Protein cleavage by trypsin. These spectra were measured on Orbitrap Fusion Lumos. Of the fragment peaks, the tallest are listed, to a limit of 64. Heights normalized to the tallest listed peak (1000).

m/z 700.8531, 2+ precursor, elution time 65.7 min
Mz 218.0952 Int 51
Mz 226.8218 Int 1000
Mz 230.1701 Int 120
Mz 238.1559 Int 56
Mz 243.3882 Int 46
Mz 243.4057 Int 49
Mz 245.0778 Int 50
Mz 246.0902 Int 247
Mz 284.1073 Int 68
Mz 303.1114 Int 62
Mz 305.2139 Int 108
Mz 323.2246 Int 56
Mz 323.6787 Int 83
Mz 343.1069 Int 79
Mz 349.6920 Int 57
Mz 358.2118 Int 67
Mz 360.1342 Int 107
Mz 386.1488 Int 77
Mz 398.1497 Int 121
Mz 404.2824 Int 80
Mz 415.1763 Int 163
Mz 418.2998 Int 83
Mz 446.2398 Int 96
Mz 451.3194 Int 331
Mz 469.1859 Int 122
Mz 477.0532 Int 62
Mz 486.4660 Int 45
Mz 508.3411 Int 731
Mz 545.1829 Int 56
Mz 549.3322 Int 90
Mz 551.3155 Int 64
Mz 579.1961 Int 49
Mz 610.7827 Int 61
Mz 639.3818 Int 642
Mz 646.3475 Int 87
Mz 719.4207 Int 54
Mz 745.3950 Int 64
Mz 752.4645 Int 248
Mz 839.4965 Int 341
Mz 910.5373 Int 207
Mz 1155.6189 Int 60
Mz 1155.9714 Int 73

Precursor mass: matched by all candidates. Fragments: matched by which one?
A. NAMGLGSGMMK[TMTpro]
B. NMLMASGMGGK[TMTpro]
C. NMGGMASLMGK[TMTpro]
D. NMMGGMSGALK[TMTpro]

It's C: NMGGMASLMGK[TMTpro].

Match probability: 0.99
Explained peaks:
| m/z | ion |
|---|---|
| 218.0952 | a2 |
| 246.0902 | b2 |
| 303.1114 | b3 |
| 305.2139 | whole tag |
| 343.1069 | b4-NH3 |
| 360.1342 | b4 |
| 451.3194 | y1 |
| 508.3411 | y2 |
| 545.1829 | b6-NH3 |
| 639.3818 | y3 |
| 752.4645 | y4 |
| 839.4965 | y5 |
| 910.5373 | y6 |
| 1155.6189 | y9 |